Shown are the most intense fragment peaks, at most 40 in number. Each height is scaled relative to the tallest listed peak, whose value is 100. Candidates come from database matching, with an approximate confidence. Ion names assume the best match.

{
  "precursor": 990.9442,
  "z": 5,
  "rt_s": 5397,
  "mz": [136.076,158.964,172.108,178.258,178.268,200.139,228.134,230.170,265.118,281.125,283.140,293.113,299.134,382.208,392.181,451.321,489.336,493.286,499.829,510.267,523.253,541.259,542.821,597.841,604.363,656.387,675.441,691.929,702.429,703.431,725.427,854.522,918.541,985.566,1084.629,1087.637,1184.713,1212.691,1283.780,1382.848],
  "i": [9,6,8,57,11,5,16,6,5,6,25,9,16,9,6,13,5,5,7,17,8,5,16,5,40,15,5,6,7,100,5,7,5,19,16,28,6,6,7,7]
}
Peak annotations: y1 +K(+304.21) 451.32, y3²⁺ +K(+304.21)D 499.83, y5 +AD 1184.71, y6 +V 1283.78, y7 +V 1382.85, y7²⁺ 691.93, b2 +(+304.21)-AI 489.34, b3 +D 604.36, b4 +V 703.43, b7 +PGQ 985.57, b8 +V 1084.63, b9 +Q 1212.69, a4 675.44, QV-CO internal 200.14, QV internal 228.13, YE-CO internal 265.12, PSN-H2O internal 281.13, PGQ internal 283.14, YE internal 293.11, PSN internal 299.13, VPGQ internal 382.21, VYE internal 392.18, PGQVQ internal 510.27, PSNLE internal 541.26, immonium Y 136.08
Best hit: (+304.21)-AIDVPGQVQVYELQPSNLEAEQPLQEIM(+15.99)GAVVADK(+304.21)DK(+304.21)
Match confidence: probable
Modified residues: a TMTpro tag on the N-terminus, oxidation on M28, a TMTpro tag on K35 and a TMTpro tag on K37
Elemental formula: C200[13C]21H360N48[15N]6O70S
Theoretical neutral mass: 4949.6518 Da
Precursor mass error: +6.6 ppm
Share of listed intensity explained: 66%
Observed mass: 4949.685 Da

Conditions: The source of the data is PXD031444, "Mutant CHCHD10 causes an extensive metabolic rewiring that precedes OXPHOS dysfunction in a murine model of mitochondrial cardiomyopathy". Biological source: Mus musculus. Sample details: material: heart. Cleavage enzyme: trypsin. MS2 spectra: HCD, acquired on Orbitrap Fusion Lumos.